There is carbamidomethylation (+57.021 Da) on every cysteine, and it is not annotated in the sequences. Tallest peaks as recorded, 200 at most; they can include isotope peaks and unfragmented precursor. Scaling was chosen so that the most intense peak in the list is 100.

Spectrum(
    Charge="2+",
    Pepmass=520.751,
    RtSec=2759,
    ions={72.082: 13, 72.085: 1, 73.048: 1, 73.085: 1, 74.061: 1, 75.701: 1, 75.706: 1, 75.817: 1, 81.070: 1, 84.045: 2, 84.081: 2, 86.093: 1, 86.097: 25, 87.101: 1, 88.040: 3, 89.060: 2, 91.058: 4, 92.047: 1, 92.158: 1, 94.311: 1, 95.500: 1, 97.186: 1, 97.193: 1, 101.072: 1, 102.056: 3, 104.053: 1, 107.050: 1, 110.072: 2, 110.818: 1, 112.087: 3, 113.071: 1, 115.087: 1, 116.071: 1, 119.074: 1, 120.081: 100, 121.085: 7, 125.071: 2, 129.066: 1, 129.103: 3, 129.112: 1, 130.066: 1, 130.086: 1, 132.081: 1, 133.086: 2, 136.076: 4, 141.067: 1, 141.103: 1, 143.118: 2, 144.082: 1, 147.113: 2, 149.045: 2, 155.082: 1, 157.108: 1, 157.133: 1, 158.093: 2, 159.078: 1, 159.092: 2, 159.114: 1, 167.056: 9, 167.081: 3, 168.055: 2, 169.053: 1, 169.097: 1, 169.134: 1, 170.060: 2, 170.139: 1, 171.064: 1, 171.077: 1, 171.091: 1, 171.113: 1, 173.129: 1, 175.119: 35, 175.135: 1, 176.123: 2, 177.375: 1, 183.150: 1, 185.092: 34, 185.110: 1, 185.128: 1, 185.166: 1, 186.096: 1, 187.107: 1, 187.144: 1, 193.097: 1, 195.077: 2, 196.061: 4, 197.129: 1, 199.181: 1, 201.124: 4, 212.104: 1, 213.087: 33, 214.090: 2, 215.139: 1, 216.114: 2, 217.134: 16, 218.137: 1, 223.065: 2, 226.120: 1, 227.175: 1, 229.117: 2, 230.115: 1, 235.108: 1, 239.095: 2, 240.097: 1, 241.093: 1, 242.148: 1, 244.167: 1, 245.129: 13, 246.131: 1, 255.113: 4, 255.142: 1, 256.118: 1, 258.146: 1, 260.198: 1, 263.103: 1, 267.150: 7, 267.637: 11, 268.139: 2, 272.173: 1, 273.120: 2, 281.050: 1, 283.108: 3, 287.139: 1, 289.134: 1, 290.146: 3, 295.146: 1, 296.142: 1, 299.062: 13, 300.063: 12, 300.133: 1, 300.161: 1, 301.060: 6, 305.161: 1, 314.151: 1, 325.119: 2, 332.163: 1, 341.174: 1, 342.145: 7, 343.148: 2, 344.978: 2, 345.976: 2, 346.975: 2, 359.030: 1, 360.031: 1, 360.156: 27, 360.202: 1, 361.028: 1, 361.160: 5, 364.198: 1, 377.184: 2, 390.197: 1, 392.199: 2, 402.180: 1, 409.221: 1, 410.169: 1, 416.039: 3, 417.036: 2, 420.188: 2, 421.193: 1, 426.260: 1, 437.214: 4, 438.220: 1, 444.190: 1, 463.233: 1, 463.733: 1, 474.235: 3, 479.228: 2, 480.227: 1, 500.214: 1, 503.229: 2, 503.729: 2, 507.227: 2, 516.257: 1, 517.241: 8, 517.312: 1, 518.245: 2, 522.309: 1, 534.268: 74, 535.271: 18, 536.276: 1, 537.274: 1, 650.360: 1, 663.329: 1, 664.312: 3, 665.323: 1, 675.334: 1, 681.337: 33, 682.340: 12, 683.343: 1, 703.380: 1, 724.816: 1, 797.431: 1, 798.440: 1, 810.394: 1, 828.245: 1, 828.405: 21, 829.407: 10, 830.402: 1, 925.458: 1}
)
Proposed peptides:
1. DPFFPFDR	secure, 99%
Molecular formula: C51H65N11O13 | Calculated mass: 1039.4763 Da | Observed mass: 1039.487 Da | Order taken from the database: none
Fragment annotation:
y1 175.119
y2 290.146
y3 437.214
y4 534.268
y4++ 267.637
y5 681.337
y5++ 341.174
y6 828.405
y7 925.458
y7++ 463.233
b2 213.087
b3 360.156
b4 507.227
y1-H2O 157.108
y1-NH3 158.093
y2-NH3 273.120
y3-NH3 420.188
y4-H2O 516.257
y4-NH3 517.241
y5-H2O 663.329
y5-NH3 664.312
y6-H2O 810.394
b2-H2O 195.077
b3-H2O 342.145
a1 88.040
a2 185.092
a3 332.163
a4 479.228
int(PF-CO) 217.134
int(FD-CO) 235.108
int(PF) 245.129
int(FD) 263.103
int(FF-CO) 267.150
int(FF) 295.146
int(PFF) 392.199
imm R-NH3 112.087
imm F 120.081
imm R 129.112
imm F iso1 121.085
y1 iso1 176.123
b2 iso1 214.090
int(PF-CO) iso1 218.137
int(PF) iso1 246.131
y4++ iso1 268.139
b3-H2O iso1 343.148
b3 iso1 361.160
y3-NH3 iso1 421.193
y3 iso1 438.220
y7++ iso1 463.733
y4-NH3 iso1 518.245
y4 iso1 535.271
y4 iso2 536.276
y4 iso3 537.274
y5 iso1 682.340
y5 iso2 683.343
y6 iso1 829.407

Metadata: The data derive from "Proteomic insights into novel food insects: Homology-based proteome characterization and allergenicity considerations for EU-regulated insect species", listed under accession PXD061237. Experimental condition: material: dried whole insect powder. Proteolysis was carried out with trypsin. Source instrument: Q Exactive HF.